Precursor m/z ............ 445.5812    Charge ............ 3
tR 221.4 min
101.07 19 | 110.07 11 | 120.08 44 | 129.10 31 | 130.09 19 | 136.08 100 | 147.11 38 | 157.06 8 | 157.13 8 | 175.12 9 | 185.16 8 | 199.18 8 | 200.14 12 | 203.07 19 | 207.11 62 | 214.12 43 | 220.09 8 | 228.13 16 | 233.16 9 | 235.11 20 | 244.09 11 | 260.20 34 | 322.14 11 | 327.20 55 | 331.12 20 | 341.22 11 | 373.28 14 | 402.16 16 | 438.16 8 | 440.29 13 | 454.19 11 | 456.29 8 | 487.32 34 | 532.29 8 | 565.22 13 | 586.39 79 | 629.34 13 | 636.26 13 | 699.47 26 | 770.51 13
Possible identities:
#1 AYSDQAIVNLLK (almost certain)
Error: -1.8 ppm; Explained intensity: 82%; Bonds covered: 9 of 11; From protein: Stalled ribosome sensor GCN1 (GCN1, Q92616); Taxon: Homo sapiens; Order not shown by the fragments: A1-Y2, D4-Q5
Marked peaks: {"101.07": "imm Q", "129.10": "y1-18", "130.09": "y1-17", "136.08": "imm Y", "147.11": "y1", "200.14": "NL-28 internal", "203.07": "SD internal", "207.11": "a2", "214.12": "VN internal", "228.13": "NL internal", "235.11": "b2", "244.09": "DQ internal", "260.20": "y2", "322.14": "b3", "327.20": "IVN internal", "331.12": "SDQ internal", "341.22": "NLL internal", "373.28": "y3", "402.16": "SDQA internal", "440.29": "IVNL internal", "487.32": "y4", "565.22": "b5", "586.39": "y5", "636.26": "b6", "699.47": "y6", "770.51": "y7"}

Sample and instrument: The sample is from Homo sapiens. The sample: material: cell line; strain: PEO4. Enzyme used for proteolysis: trypsin. The experiment used HCD for fragmentation.